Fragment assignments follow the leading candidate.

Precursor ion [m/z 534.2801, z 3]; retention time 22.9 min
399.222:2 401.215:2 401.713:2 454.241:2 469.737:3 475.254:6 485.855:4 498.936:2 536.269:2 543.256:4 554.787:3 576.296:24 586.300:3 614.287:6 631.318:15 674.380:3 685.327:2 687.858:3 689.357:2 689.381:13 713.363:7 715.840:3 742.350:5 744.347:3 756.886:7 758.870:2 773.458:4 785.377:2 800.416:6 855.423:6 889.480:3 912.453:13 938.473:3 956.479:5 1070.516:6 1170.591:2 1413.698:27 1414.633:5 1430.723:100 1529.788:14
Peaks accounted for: 1430.723 y13, 1413.698 y13-NH3, 576.296 y5, 1529.788 y14, 912.453 b9, 689.381 y6, 713.363 b7, 756.886 y14-NH3^2+, 475.254 y4, 800.416 y7-NH3, 554.787 b11-H2O^2+
Best match: AVGDRVDAQITNVDK [0.90]
Modifications: none
Formula: C66H113N21O25
Calculated mass: 1599.8216 Da
Mass error: -2.0 ppm
Backbone bonds with an ion: 6 of 14
Protein match: 30S ribosomal protein S1 (CCNA_03702, A0A0H3CCW5)
Neutral mass: 1599.818 Da
Termini: one end was not made by the enzyme
Order not fixed by the main ion series: G3-D7, A8-Q9, N12-K15

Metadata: Biological source: Caulobacter vibrioides NA1000. Sample conditions: strain: NA1000; medium: PYE. Protease: trypsin. Source instrument: timsTOF Pro.